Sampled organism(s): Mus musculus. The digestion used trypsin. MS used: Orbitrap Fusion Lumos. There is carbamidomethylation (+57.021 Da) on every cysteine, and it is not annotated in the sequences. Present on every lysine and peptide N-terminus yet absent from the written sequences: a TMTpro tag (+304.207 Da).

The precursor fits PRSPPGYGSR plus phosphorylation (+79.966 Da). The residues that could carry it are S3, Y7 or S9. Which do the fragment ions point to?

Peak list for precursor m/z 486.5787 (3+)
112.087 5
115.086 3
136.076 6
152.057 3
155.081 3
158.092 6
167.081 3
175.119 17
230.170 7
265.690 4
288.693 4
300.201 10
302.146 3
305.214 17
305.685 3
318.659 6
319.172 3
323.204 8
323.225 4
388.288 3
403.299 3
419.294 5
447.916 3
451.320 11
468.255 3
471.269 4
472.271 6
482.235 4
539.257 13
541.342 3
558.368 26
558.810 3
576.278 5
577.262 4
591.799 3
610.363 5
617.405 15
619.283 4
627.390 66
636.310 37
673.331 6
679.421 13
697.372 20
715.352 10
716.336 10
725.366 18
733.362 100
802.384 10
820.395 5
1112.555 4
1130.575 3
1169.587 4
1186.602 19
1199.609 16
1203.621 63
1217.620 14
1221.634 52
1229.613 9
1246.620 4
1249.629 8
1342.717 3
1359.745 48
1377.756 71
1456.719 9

PRS(+79.97)PPGYGSR, modified at S3. Fits S3, not Y7: y6 at 636.310, b3 at 725.366 and y7 at 733.362. When tested against y6 at 636.310, b3 at 725.366 and y7 at 733.362, the placement at S3 holds and the placement at S9 does not.

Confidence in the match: 0.99
Ions assigned: {"y1": 175.119, "y3": 319.172, "y4": 482.235, "y5": 539.257, "y6": 636.310, "y6^2": 318.659, "y7": 733.362, "b2": 558.368, "b3": 725.366, "y1-NH3": 158.092, "y3-NH3": 302.146, "y6-NH3": 619.283, "y7-H2O": 715.352, "y7-NH3": 716.336, "y8-H3PO4": 802.384, "b2-NH3": 541.342, "b3-H3PO4": 627.390, "a3": 697.372, "PG internal": 155.081, "imm(R-NH3)": 112.087, "imm(Y)": 136.076, "cleaved tag": 305.214}